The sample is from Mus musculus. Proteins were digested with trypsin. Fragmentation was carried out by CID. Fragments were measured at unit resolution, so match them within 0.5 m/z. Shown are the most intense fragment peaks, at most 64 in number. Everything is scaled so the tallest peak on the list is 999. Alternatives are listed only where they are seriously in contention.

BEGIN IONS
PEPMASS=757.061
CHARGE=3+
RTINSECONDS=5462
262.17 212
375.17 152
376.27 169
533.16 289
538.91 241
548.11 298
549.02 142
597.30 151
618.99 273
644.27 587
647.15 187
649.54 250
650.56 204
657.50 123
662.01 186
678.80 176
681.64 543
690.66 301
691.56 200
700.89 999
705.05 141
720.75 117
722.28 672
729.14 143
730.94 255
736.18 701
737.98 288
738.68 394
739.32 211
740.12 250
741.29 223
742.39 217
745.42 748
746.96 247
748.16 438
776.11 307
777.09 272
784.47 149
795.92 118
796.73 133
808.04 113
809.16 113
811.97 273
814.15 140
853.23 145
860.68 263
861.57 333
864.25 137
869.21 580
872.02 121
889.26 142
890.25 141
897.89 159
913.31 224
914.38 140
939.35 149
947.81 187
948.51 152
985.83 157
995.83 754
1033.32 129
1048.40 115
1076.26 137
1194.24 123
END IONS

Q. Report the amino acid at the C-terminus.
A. Residue: arginine (R).

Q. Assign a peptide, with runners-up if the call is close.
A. [TMT6plex]-LATLLGDYC[Carbamidomethyl]GSLNEGTISR
Assignment confidence: 0.99

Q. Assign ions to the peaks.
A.
| m/z | ion |
|---|---|
| 995.83 | b17-H2O++ |
| 736.18 | y13++ |
| 869.21 | b14++ |
| 738.68 | b12-H2O++ |
| 776.11 | y7 |
| 690.66 | b11++ |
| 533.16 | y5 |
| 618.99 | b9++ |
| 262.17 | y2 |
| 678.80 | y12++ |
| 375.17 | y3 |
| 597.30 | y11++ |

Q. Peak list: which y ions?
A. y2, y3, y5, y7, y11, y12 and y13.